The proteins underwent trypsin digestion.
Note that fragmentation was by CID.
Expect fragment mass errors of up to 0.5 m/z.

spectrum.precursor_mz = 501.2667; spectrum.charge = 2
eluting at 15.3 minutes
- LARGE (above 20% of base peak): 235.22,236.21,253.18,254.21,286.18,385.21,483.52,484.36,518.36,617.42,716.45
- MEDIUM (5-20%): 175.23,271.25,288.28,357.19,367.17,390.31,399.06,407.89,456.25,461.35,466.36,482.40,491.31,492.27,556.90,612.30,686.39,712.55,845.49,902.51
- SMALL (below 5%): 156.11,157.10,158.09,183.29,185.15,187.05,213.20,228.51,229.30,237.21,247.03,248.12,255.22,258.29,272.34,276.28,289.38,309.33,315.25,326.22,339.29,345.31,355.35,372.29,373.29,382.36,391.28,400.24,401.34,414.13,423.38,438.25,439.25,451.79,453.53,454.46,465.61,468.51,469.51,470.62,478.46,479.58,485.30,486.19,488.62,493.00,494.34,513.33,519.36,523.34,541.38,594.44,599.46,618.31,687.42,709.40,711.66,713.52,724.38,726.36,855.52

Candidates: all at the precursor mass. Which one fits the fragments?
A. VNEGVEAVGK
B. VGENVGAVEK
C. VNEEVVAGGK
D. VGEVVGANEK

Answer: D

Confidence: 99%
Interpreted peaks: 390.31 is y3; 461.35 is y4; 518.36 is y5; 617.42 is y6; 309.33 is y6++; 716.45 is y7; 845.49 is y8; 423.38 is y8++; 902.51 is y9; 286.18 is b3; 385.21 is b4; 484.36 is b5; 541.38 is b6; 612.30 is b7; 855.52 is b9; 367.17 is b4-H2O; 466.36 is b5-H2O; 357.19 is a4; 492.27 is prec-H2O++; 391.28 is y3 13C; 485.30 is b5 13C; 519.36 is y5 13C; 618.31 is y6 13C